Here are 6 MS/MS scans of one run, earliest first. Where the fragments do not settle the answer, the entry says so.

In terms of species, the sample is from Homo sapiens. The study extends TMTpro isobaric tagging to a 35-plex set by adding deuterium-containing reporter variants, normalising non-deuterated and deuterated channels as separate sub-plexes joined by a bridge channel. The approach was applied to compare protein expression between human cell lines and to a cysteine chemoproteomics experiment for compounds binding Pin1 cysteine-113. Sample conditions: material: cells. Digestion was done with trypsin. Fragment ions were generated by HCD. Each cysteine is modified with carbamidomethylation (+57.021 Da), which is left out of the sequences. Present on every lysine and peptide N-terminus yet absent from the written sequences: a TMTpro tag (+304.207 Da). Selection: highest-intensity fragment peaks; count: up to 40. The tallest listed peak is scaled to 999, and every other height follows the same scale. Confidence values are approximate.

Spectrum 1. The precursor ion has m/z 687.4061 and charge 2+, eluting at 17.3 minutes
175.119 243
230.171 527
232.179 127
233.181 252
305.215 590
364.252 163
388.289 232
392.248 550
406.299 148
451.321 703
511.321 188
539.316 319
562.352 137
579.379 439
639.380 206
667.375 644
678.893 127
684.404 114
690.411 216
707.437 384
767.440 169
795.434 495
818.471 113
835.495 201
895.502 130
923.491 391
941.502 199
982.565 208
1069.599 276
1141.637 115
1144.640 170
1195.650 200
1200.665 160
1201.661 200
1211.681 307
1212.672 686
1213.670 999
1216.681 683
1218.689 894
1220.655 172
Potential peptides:
1) SFQNAAK	40%
What each peak is: y1 at 451.321, b3 at 667.375, whole tag at 305.215, b1 at 392.248, b6 at 923.491, y4 at 707.437, b2 at 539.316, y4-NH3 at 690.411, y6 at 982.565, a3 at 639.380, y5 at 835.495, a2 at 511.321, a1 at 364.252, a6 at 895.502, precursor-NH3++ at 678.893, y5-NH3 at 818.471

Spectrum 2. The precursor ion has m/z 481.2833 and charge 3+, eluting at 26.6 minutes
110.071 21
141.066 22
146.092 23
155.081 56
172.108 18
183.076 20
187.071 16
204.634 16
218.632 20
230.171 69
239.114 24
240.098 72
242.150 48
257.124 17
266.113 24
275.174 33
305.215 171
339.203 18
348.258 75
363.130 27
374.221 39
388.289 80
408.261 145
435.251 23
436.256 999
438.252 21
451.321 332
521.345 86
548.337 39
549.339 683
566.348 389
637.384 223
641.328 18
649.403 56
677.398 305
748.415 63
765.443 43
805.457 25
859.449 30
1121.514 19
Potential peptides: no confident match

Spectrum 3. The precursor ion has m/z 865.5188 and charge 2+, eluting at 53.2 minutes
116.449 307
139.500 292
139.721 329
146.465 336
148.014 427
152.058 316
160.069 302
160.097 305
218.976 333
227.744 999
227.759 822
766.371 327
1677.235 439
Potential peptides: no peptide assigned

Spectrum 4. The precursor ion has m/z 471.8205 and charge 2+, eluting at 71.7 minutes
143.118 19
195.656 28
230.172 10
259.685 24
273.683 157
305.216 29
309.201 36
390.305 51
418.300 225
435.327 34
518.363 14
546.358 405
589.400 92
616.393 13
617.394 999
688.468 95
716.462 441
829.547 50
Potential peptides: not identified

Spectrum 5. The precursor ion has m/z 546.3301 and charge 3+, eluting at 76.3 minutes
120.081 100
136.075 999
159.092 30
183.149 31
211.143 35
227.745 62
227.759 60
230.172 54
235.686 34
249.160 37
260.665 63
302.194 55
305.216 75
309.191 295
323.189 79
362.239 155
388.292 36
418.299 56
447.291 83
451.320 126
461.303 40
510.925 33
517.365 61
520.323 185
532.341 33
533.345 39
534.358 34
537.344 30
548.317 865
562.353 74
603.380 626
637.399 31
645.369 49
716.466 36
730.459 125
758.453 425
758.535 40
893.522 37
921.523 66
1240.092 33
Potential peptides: unassigned

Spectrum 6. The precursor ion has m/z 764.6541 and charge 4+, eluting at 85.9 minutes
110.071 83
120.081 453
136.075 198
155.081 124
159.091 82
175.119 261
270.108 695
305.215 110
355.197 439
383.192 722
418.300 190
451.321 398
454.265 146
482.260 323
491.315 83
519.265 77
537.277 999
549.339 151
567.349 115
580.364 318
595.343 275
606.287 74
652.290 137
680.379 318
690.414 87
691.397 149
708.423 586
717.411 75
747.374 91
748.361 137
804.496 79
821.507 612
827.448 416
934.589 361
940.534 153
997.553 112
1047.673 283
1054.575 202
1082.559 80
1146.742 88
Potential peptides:
1) VSPETVDSVIMGNVLQSSSDAIYLAR	50%
2) GSSGENNNPGSPTVSNFRQLQEK	20%
What each peak is under the best match: y1 at 175.119, immonium Y at 136.075, whole tag at 305.215, b2 at 491.315, y10 at 1082.559, b4 at 717.411